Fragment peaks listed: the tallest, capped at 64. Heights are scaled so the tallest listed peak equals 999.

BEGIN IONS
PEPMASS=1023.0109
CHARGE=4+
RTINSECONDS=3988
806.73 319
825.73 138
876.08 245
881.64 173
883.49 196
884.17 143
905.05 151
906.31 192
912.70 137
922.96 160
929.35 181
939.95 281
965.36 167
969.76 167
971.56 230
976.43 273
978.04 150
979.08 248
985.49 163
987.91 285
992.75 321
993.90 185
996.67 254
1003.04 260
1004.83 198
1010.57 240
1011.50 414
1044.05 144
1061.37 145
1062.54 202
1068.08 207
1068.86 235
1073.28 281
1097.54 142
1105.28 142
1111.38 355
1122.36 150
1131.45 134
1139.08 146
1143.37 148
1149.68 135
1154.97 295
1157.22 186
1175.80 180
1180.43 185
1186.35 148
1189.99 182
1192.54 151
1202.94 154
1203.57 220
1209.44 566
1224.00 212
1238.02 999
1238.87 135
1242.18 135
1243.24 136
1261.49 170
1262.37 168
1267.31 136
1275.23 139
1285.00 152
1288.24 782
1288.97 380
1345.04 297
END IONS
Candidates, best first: {"AVEQAELNGLNDFLTGPNAIAFSTEDVVAPAKVLNDFAK": 0.90}
Mods: none
Elemental formula: C183H286N46O60
Theoretical neutral mass: 4088.0742 Da
Share of listed intensity explained: 26%
Backbone bonds with an ion: 5 of 38
Protein's organism: Bacillus subtilis
Peaks accounted for: 806.73 (y_23(3+) or y_7); 978.04 (b_19(2+)); 1011.50 (y_19(2+)); 1068.08 (y_20(2+)); 1209.44 (y_23(2+)); 1238.02 (y_24(2+) or b_24(2+)); 1288.24 (y_25(2+)); 1345.04 (y_26(2+))

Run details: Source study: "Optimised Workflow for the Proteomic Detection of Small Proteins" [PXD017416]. Sampled organism(s): Bacillus subtilis subsp. subtilis str. 168. Sample details: strain: 168 trp+; material: cells (intracellular proteins); extract: Arg-C digest; method: LTQ Orbitrap Elite, CID. Precursors were fragmented using CID. Fragment tolerance: 0.5 m/z.